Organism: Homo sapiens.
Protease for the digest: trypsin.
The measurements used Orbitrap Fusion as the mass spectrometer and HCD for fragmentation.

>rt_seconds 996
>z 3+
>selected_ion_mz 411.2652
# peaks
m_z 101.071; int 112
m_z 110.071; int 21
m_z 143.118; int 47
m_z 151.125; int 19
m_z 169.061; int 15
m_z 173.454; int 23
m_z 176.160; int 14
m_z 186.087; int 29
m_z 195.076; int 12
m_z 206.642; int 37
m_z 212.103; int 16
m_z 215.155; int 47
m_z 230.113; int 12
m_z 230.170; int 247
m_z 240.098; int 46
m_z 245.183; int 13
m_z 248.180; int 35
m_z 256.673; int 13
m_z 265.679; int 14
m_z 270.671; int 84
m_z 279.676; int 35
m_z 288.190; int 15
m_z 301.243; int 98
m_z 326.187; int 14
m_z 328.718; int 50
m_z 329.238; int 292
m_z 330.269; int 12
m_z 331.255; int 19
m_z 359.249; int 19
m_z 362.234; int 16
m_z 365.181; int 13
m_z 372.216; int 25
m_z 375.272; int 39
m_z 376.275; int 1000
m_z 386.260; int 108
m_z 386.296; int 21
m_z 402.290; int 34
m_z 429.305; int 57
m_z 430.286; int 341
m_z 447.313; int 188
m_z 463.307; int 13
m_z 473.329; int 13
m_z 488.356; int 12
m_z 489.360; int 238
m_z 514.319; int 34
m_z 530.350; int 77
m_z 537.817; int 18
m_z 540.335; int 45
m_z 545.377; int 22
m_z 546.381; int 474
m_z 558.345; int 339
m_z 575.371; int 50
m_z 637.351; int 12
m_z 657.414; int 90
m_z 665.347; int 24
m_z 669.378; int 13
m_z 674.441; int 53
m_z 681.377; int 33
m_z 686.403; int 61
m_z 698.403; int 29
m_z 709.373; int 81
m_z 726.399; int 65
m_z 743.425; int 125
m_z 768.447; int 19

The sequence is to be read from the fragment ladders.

The precursor's neutral mass is 1230.774 Da, given m/z 411.2652 and charge 3+.

y ions, from the C-terminus, starting at water plus a proton (19.018):
y1 376.275: +357.257 = K(+229.16)
y2 489.360: +113.085 = L/I
y3 546.381: +57.021 = G
y4 674.441: +128.060 = Q
Spacing between the final y ion and MH+: 557.34 = a gap that this step does not resolve

The b ions, taken from the N-terminus, build up from a proton (1.007):
b1 329.238: +328.231 = V with the terminal +229.16
b2 430.286: +101.048 = T
b3 558.345: +128.059 = Q
b4 686.403: +128.058 = Q
b5 743.425: +57.022 = G
Subtract the last b ion from the whole peptide (MH+, less water): 470.35 = a mass that would fit K(+229.16) + L/I

The matched peptide is (tmt)-VTQQGLK(tmt), calculated mass 1230.770 Da. Telling L from I takes more than these masses.

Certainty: 0.99
Matched peaks:
101.071 immonium Q
186.087 internal QG
212.103 internal TQ-H2O
230.113 internal TQ
230.170 cleaved tag
245.183 y2^2+
301.243 a1
329.238 b1
359.249 y1-NH3
376.275 y1
402.290 a2
430.286 b2
489.360 y2
530.350 a3
540.335 b3-H2O
546.381 y3
558.345 b3
657.414 y4-NH3
669.378 b4-NH3
674.441 y4
686.403 b4
726.399 b5-NH3
743.425 b5